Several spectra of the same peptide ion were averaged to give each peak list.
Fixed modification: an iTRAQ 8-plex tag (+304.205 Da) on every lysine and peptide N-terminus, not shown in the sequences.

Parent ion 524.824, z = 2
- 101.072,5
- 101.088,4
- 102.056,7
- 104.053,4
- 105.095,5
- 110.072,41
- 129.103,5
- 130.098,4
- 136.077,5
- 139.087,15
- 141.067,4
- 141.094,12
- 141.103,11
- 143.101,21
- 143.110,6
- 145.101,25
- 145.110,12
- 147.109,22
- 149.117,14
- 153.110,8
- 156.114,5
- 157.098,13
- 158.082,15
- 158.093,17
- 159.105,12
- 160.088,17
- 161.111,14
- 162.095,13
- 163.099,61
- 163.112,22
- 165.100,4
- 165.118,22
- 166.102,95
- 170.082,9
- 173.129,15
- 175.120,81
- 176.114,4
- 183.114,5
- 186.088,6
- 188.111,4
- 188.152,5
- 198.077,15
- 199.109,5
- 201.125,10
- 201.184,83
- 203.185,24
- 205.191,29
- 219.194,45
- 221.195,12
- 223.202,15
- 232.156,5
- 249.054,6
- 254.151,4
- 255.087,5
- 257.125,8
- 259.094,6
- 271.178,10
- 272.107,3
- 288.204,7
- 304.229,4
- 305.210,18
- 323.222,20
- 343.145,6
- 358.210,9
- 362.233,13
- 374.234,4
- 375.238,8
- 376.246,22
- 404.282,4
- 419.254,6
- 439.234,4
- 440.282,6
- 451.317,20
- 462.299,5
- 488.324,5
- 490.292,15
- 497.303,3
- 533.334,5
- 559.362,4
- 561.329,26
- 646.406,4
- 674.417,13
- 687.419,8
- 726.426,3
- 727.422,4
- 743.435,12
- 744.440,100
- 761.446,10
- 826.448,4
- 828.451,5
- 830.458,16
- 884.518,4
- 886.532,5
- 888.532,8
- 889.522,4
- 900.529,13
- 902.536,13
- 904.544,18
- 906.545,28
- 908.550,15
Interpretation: GGAALSIR
How sure: almost certain, 99%
Modifications: only the fixed ones | Elemental formula: C38[13C]7H81N14[15N]O13 | Monoisotopic mass: 1047.6343 Da | Cleavages seen: 7 of 7 | Species: Escherichia coli
Annotated peaks: {"175.120": "y1", "288.204": "y2", "375.238": "y3", "488.324": "y4", "559.362": "y5", "687.419": "y7", "362.233": "b1", "419.254": "b2", "490.292": "b3", "561.329": "b4", "674.417": "b5", "761.446": "b6", "158.093": "y1-NH3", "271.178": "y2-NH3", "358.210": "y3-NH3", "743.435": "b6-H2O", "462.299": "a3", "533.334": "a4", "305.210": "cleaved tag"}

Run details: Sample origin: Escherichia coli. The experiment used HCD for fragmentation.